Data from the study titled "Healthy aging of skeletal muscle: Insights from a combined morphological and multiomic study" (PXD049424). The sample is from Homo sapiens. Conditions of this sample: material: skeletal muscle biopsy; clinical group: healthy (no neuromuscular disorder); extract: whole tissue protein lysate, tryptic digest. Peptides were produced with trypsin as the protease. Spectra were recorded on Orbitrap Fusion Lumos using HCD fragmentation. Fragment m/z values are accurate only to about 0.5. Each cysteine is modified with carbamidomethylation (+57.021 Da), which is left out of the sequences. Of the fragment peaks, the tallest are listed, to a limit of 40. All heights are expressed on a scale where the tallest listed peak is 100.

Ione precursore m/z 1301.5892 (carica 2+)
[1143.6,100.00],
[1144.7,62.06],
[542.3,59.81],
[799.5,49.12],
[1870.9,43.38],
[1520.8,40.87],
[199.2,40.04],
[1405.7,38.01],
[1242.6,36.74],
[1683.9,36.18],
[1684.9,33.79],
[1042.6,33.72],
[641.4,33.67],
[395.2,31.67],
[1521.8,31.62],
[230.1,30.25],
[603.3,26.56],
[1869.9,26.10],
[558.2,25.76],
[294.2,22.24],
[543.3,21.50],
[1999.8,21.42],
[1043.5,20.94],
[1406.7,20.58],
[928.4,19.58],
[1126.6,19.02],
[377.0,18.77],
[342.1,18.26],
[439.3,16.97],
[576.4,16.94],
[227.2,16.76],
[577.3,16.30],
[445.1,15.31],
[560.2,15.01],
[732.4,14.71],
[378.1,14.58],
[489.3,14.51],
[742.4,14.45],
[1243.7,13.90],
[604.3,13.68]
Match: LIDNFEGEYDYVTN(deam)EGTVFTFK (prob. 50%); LIDNFEGEYDYVTNEGTVFTFK picked at isotope +1 (prob. 10%)
The 1 Da shift has two readings: isotope or deamidation.
Precursor neutral mass: 2601.164 Da
Peak identities, taking the likeliest candidate: {"a2": 199.2, "b2": 227.2, "y2": 294.2, "b3": 342.1, "y3": 395.2, "b4-NH3": 439.3, "y4": 542.3, "y4 13C": 543.3, "b5": 603.3, "b5 13C": 604.3, "y5": 641.4, "b6": 732.4, "y6": 742.4, "y7": 799.5, "y8": 928.4, "y9": 1043.5, "y10-H2O": 1126.6, "y12": 1406.7, "y16": 1870.9, "y17": 1999.8}